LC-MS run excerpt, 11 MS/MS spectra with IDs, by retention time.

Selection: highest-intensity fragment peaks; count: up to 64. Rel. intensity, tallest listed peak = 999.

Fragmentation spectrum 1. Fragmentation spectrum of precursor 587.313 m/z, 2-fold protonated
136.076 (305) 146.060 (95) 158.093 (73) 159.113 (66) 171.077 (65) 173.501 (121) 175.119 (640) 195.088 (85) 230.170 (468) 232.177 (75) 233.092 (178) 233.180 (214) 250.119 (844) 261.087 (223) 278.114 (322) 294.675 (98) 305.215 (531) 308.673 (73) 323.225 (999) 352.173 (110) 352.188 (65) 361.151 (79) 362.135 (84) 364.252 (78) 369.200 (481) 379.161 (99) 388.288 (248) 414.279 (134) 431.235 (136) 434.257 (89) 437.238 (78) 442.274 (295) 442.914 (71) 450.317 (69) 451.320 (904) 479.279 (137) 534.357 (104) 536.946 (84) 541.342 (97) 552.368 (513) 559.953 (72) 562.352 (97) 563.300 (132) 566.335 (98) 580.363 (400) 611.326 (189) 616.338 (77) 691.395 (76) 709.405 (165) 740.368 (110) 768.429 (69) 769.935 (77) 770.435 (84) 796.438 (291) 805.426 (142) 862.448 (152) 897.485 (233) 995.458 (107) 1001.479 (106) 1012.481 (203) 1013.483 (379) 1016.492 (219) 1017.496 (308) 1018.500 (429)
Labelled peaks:
175.119 y1
369.200 y3
611.326 y5
740.368 y6
434.257 b1
563.300 b2
805.426 b4
862.448 b5
158.093 y1-NH3
352.173 y3-NH3
305.215 tag ion
Peptide call: (+304.21)-EELEGHR [highly likely]

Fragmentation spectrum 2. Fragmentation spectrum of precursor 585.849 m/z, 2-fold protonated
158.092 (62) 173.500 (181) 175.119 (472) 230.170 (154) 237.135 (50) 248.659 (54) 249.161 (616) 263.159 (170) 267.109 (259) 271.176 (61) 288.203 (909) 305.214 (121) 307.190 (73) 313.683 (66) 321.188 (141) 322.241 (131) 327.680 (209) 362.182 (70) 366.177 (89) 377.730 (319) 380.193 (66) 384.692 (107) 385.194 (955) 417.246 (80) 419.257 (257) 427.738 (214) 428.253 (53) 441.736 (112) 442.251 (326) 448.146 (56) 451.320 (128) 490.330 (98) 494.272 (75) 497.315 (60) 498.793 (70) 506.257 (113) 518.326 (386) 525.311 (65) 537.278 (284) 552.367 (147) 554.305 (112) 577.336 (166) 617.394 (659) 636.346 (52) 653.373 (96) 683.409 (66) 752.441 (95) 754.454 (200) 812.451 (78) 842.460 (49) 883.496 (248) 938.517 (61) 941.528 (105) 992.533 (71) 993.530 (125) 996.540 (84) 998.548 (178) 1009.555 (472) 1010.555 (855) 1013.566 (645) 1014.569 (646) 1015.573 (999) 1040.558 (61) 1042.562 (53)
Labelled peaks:
175.119 y1
288.203 y2
417.246 y3
554.305 y4
653.373 y5
752.441 y6
419.257 b1
518.326 b2
617.394 b3
754.454 b4
377.730 b4^2
883.496 b5
442.251 b5^2
498.793 b6^2
158.092 y1-NH3
271.176 y2-NH3
537.278 y4-NH3
636.346 y5-NH3
490.330 a2
577.336 prec-NH3^2
362.182 int. HEL-H2O
366.177 int. VHE
380.193 int. HEL
305.214 tag ion
Peptide call: (+304.21)-NVVHELR [almost certain]

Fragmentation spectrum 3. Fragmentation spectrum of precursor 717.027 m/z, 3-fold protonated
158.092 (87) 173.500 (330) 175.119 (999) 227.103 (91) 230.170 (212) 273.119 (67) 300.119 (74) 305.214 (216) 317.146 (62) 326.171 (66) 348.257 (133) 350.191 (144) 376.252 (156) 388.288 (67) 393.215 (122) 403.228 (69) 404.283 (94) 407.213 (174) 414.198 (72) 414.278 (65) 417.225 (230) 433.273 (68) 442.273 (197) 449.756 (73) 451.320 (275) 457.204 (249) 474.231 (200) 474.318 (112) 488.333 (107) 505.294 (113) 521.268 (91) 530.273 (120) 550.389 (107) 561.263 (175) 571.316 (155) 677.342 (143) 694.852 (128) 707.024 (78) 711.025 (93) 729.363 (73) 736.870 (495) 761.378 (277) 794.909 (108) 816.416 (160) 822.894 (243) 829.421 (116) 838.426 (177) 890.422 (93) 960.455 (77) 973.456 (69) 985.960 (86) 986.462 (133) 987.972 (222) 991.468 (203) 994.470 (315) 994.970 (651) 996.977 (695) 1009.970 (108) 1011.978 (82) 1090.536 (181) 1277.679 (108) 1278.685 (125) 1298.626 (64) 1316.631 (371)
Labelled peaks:
175.119 y1
474.231 y4
561.263 y5
761.378 y7
890.422 y8
991.468 y9
1090.536 y10
1316.631 y12
736.870 y13^2
822.894 y15^2
376.252 b1
505.294 b2
677.342 b4
417.225 b5^2
530.273 b7^2
694.852 b10^2
794.909 b12^2
838.426 b13^2
158.092 y1-NH3
273.119 y2-NH3
457.204 y4-NH3
973.456 y9-H2O
1298.626 y12-H2O
816.416 b5-NH3
521.268 b7-H2O^2
729.363 b11-H2O^2
829.421 b13-H2O^2
348.257 a1
711.025 prec-H2O^3
227.103 int. PE
300.119 int. PSD
326.171 int. PEV
305.214 tag ion
Peptide call: (+304.21)-AEGDRPEVTESISPSDR [almost certain]

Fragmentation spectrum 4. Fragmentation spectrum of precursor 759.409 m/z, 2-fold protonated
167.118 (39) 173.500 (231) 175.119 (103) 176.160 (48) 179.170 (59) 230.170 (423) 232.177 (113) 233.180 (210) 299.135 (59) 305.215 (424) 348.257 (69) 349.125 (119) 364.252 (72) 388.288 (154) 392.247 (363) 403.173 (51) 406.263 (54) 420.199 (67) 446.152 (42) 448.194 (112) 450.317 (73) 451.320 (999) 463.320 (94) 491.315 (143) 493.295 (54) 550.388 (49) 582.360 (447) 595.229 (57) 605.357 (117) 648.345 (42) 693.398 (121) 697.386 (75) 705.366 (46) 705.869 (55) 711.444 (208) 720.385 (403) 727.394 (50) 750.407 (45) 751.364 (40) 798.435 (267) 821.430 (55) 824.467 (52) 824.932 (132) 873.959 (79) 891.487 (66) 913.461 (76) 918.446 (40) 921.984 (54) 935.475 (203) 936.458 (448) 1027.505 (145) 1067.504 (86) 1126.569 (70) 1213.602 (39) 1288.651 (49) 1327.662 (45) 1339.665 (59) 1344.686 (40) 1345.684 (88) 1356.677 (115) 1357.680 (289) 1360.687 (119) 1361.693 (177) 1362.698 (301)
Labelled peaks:
451.320 y1
582.360 y2
697.386 y3
798.435 y4
913.461 y5
1027.505 y6
1126.569 y7
392.247 b1
491.315 b2
605.357 b3
720.385 b4
821.430 b5
936.458 b6
1067.504 b7
918.446 b6-H2O
364.252 a1
463.320 a2
750.407 prec-H2O^2
446.152 int. NDTD
305.215 tag ion
Peptide call: (+304.21)-SVNDTDMK(+304.21) [almost certain]

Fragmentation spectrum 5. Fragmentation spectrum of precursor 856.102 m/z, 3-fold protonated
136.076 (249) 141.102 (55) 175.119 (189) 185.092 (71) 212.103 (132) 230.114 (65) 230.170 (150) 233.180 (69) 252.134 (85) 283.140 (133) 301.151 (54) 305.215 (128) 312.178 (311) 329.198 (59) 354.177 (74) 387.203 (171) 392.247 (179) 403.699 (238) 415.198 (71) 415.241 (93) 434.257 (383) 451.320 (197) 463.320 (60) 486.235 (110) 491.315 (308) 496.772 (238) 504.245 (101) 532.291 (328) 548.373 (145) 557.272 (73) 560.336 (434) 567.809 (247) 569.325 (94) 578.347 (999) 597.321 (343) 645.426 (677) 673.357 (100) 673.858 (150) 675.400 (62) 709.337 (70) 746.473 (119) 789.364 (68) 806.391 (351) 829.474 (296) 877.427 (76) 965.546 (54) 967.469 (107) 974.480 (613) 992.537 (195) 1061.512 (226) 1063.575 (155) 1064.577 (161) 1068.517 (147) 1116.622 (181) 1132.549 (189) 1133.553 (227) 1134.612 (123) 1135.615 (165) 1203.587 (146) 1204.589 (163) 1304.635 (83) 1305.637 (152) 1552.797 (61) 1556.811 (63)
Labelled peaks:
175.119 y1
312.178 y2
709.337 y7
806.391 y8
403.699 y8^2
877.427 y9
974.480 y10
1061.512 y11
1132.549 y12
1203.587 y13
1304.635 y14
392.247 b1
491.315 b2
578.347 b3
675.400 b4
829.474 b6
992.537 b7
1063.575 b8
1134.612 b9
789.364 y8-NH3
560.336 b3-H2O
463.320 a2
185.092 int. SP
212.103 int. PGG
230.114 int. QT
252.134 int. PPG
283.140 int. APGG
301.151 int. AQT
415.198 int. PPGY
486.235 int. PPGYA
557.272 int. PPGYAA
136.076 immonium Y
305.215 tag ion
1064.577 b8 iso1
1133.553 y12 iso1
1135.615 b9 iso1
1204.589 y13 iso1
Peptide call: (+304.21)-SVSPPGYAAQTAASPAPGGGPEHR [almost certain]
Further peaks fit a co-eluting peptide: (+304.21)-EYPGSETPPK(+304.21) (2+, m/z 856.97): y1 451.320, y2 548.373, b2 597.321, y3 645.426, y4 746.473, b6 967.469, b7 1068.517, y8 1116.622

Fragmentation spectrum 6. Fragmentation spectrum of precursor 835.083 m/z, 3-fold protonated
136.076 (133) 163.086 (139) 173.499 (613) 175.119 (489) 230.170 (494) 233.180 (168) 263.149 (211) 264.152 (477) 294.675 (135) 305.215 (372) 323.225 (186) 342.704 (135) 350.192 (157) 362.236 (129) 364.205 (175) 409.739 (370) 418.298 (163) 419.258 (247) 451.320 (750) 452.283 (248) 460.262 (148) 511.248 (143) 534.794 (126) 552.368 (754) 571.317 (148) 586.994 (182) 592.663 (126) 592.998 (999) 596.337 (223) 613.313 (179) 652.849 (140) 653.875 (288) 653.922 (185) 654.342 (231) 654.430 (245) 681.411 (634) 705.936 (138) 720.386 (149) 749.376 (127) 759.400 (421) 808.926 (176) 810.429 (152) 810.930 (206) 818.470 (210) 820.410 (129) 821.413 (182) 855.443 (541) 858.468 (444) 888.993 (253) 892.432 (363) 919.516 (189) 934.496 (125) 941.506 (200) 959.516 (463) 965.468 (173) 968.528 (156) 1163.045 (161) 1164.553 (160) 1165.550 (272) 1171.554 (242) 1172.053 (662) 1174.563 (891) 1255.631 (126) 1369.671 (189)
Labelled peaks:
175.119 y1
821.413 y8
934.496 y9
1255.631 y12
1369.671 y13
892.432 y16^2
362.236 b1
720.386 b5
858.468 b6-H2O
305.215 tag ion
Peptide call: (+304.21)-GVSGDREENSFSLNSSISSAR [highly likely]

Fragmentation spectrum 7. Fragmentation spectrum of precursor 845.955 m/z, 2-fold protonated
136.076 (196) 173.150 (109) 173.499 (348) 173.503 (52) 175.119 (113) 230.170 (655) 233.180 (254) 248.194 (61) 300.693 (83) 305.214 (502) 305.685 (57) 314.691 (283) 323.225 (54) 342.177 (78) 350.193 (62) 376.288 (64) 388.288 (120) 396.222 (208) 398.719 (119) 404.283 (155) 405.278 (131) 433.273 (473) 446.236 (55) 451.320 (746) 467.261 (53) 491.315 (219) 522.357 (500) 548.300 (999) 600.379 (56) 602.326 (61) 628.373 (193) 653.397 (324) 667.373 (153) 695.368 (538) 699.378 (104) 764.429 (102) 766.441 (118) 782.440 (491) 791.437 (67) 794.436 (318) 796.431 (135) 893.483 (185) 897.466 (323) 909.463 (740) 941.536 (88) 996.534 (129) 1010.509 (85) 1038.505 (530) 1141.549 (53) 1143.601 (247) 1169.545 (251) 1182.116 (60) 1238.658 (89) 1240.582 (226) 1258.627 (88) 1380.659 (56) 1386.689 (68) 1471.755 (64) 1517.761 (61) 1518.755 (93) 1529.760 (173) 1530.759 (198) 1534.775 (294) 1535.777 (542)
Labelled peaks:
451.320 y1
522.357 y2
653.397 y3
782.440 y4
897.466 y5
996.534 y6
1143.601 y7
1258.627 y8
433.273 b1
548.300 b2
695.368 b3
794.436 b4
909.463 b5
1038.505 b6
1169.545 b7
1240.582 b8
764.429 y4-H2O
405.278 a1
667.373 a3
766.441 a4
1010.509 a6
1141.549 a7
305.214 tag ion
Peptide call: (+304.21)-QDFVDEMAK(+304.21) [almost certain]

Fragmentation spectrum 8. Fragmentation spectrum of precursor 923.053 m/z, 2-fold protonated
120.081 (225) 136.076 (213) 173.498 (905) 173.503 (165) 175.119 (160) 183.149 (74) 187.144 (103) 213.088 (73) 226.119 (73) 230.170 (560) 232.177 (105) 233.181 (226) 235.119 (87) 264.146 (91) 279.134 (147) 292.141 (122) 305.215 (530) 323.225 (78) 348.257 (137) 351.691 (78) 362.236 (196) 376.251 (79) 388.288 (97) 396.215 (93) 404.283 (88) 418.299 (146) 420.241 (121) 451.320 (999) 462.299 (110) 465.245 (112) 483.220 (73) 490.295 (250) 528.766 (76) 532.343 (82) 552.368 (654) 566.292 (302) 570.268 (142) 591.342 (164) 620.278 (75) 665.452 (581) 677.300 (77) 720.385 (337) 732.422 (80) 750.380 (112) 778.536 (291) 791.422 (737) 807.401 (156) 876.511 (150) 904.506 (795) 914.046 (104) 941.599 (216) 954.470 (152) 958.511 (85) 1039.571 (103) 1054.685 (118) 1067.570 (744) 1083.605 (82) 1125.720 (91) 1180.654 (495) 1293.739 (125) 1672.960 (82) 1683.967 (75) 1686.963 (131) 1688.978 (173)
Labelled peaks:
451.320 y1
552.368 y2
665.452 y3
778.536 y4
941.599 y5
1054.685 y6
1125.720 y7
362.236 b1
490.295 b2
591.342 b3
720.385 b4
791.422 b5
904.506 b6
1067.570 b7
1180.654 b8
1293.739 b9
462.299 a2
876.511 a6
1039.571 a7
914.046 prec-H2O^2
136.076 immonium Y
305.215 tag ion
Peptide call: (+304.21)-GQTEALYILTK(+304.21) [almost certain]

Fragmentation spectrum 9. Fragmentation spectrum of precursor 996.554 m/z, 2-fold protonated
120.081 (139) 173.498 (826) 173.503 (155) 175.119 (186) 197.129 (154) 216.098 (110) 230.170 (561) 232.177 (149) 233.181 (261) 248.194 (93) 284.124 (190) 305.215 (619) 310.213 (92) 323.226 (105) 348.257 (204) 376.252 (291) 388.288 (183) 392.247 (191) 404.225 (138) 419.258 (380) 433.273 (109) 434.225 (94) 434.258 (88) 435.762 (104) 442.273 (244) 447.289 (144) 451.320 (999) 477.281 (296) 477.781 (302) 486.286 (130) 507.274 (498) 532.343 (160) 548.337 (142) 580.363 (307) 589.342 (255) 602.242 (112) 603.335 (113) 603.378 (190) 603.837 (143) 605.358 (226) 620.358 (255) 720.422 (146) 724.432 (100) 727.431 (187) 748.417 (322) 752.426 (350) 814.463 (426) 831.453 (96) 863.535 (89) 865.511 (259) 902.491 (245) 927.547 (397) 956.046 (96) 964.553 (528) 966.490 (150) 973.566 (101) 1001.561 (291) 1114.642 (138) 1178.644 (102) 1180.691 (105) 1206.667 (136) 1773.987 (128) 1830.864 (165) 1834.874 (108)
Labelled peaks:
451.320 y1
580.363 y2
727.431 y3
814.463 y4
927.547 y5
392.247 b1
507.274 b2
620.358 b3
748.417 b4
966.490 b6
1178.644 b8
1180.691 y8-CH4SO
831.453 b5-CH4SO
902.491 b6-CH4SO
1001.561 b7-CH4SO
1114.642 b8-CH4SO
720.422 a4
964.553 prec-CH4SO^2
120.081 immonium F
305.215 tag ion
Peptide call: (+304.21)-SDLQM(+15.99)AVLSFEK(+304.21) [almost certain]

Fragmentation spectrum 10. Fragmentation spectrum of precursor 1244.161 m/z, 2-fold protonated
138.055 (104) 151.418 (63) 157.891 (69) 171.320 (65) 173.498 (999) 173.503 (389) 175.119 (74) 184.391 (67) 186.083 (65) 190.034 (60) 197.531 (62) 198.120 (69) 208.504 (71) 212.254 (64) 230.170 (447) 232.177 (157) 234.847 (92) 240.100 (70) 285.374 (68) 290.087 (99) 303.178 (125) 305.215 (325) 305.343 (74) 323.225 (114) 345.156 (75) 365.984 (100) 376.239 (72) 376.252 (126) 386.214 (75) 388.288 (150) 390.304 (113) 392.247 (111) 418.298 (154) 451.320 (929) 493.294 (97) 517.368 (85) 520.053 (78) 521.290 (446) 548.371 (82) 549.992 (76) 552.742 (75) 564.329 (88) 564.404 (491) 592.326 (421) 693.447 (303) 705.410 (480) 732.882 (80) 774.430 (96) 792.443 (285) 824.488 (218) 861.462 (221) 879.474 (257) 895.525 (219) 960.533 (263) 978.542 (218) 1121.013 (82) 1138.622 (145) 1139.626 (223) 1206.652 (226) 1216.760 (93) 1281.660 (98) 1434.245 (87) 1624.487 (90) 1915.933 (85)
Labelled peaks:
451.320 y1
564.404 y2
693.447 y3
824.488 y4
895.525 y5
1281.660 y8
392.247 b1
521.290 b2
592.326 b3
705.410 b4
792.443 b5
879.474 b6
978.542 b7
1206.652 b9
774.430 b5-H2O
861.462 b6-H2O
960.533 b7-H2O
493.294 a2
564.329 a3
305.215 tag ion
Peptide call: (+304.21)-SEALSSVLDQEEAMEIK(+304.21) [almost certain]

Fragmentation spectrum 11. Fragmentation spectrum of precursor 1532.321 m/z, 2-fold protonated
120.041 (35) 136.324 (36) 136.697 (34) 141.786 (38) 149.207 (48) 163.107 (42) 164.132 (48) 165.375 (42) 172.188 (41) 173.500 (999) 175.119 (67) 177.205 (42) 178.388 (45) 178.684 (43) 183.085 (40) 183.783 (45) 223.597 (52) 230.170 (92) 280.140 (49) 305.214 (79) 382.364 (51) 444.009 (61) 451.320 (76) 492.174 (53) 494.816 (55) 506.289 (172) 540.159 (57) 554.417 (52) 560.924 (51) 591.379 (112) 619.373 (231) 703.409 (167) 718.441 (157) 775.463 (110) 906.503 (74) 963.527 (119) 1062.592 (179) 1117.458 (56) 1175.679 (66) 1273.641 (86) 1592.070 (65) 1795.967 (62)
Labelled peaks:
175.119 y1
703.409 y7
1273.641 y13
506.289 b2
619.373 b3
718.441 b4
775.463 b5
906.503 b6
963.527 b7
1062.592 b8
1175.679 b9
591.379 a3
305.214 tag ion
Peptide call: (+304.21)-SNLVGMGVIPLEYLPGETADSLGLTGR [highly likely]

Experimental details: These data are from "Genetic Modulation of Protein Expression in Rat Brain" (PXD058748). Organism of origin: Rattus norvegicus. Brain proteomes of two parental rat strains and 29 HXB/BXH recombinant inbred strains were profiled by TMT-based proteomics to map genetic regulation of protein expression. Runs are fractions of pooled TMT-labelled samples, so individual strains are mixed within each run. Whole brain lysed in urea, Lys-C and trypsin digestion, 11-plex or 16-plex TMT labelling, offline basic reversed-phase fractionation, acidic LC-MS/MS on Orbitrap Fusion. Recorded for this sample: material: whole brain. Protease used: trypsin. Fragmentation was carried out by HCD, with Orbitrap Fusion as the instrument.